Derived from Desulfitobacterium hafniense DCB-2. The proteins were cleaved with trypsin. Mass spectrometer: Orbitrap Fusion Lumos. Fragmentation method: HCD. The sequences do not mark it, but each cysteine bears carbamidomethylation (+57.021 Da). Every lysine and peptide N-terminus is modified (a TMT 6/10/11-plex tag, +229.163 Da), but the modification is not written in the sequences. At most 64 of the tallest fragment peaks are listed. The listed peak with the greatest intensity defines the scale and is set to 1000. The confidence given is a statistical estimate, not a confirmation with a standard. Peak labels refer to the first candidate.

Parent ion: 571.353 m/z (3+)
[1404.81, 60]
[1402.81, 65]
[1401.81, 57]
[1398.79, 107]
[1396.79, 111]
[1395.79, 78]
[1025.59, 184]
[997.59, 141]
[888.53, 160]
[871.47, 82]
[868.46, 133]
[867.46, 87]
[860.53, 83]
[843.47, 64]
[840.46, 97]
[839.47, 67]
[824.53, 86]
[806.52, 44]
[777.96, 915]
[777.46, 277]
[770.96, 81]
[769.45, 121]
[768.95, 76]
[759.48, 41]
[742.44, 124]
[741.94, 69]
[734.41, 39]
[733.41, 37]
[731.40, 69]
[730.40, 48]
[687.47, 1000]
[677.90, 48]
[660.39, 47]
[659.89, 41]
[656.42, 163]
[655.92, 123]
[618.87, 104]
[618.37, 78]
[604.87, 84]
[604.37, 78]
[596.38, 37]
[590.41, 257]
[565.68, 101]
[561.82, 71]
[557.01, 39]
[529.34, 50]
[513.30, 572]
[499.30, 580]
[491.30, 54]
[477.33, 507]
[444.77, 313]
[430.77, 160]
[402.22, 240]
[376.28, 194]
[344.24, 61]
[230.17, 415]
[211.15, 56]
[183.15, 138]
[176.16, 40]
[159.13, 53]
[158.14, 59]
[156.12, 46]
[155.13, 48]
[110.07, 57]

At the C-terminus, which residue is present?
Lysine, K.

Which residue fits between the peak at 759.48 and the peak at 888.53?
Peak-to-peak difference 129.05; matches glutamate (E), residue mass 129.04.

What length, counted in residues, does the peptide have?
The peptide is 9 residues long.

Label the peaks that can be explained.
376.28 (y1 +K) | 477.33 (y2 +T) | 590.41 (y3 +L) | 687.47 (y4 +P) | 344.24 (y4++) | 824.53 (y5 +H) | 655.92 (y7++ +KE) | 402.22 (b2 +GD) | 759.48 (b3 +K) | 888.53 (b4 +E) | 444.77 (b4++) | 1025.59 (b5 +H) | 513.30 (b5++) | 561.82 (b6++ +P) | 618.37 (b7++ +L) | 806.52 (y5-H2O) | 659.89 (b8-H2O++) | 860.53 (a4) | 997.59 (a5) | 183.15 (int. PL-CO) | 211.15 (int. PL) | 110.07 (H immonium) | 230.17 (cleaved tag) | 618.87 (b7++ M+1) | 656.42 (y7++ M+1) | 660.39 (b8-H2O++ M+1)

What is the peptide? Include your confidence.
GDKEHPLTK (prob. 0.99)

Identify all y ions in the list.
y1, y2, y3, y4, y5 and y7.

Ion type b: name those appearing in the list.
b2, b3, b4, b5, b6 and b7.